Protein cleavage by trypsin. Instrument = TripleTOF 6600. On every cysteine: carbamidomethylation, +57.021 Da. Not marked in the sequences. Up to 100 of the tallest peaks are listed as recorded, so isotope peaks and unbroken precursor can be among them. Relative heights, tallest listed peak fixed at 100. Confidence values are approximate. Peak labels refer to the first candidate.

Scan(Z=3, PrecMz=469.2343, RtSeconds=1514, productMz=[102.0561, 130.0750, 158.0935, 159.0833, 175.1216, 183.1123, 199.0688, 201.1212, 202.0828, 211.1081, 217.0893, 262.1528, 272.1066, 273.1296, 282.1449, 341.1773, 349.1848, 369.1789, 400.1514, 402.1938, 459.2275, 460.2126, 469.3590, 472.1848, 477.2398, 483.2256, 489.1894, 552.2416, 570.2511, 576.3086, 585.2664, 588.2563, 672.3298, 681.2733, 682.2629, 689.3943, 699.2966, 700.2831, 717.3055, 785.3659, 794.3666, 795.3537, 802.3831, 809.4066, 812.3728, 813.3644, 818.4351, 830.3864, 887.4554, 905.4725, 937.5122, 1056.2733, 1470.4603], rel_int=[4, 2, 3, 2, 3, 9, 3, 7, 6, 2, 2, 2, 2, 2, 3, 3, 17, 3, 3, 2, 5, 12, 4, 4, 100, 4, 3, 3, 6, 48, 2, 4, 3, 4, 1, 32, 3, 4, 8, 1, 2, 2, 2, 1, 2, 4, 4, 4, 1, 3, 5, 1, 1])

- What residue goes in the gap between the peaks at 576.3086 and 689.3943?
  The difference is 113.0857, which corresponds to leucine or isoleucine (L/I), residue mass 113.0841.

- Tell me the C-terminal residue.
  R, arginine.

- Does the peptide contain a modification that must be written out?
  Modifications to report: none.

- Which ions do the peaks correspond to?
  175.1216 (y(1) +R), 262.1528 (y(2) +S), 349.1848 (y(3) +S), 477.2398 (y(4) +Q), 576.3086 (y(5) +V), 689.3943 (y(6) +L), 818.4351 (y(7) +E), 905.4725 (y(8) +S), 588.2563 (b(6)), 717.3055 (b(7) +E), 830.3864 (b(8) +L), 158.0935 (y(1)-NH3), 459.2275 (y(4)-H2O), 460.2126 (y(4)-NH3), 887.4554 (y(8)-H2O), 211.1081 (b(2)-H2O), 282.1449 (b(3)-H2O), 369.1789 (b(4)-H2O), 483.2256 (b(5)-H2O), 570.2511 (b(6)-H2O), 699.2966 (b(7)-H2O), 700.2831 (b(7)-NH3), 812.3728 (b(8)-H2O), 813.3644 (b(8)-NH3), 102.0561 (a(1)), 201.1212 (a(2)), 202.0828 (internal SN)

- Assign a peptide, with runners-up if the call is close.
  1. EVASNSELVQSSR, 99%

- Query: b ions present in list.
  b6, b7 and b8.

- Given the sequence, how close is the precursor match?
  The calculated m/z is 469.2354, so the error is -2.4 ppm.

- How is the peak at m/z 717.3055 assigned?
  m/z 717.3055 = b(7); the first 7 residues (EVASNSE), charge 1+.

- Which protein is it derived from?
  Keratin, type I cytoskeletal 16 (KRT16, P08779, Homo sapiens), residues 318 to 330.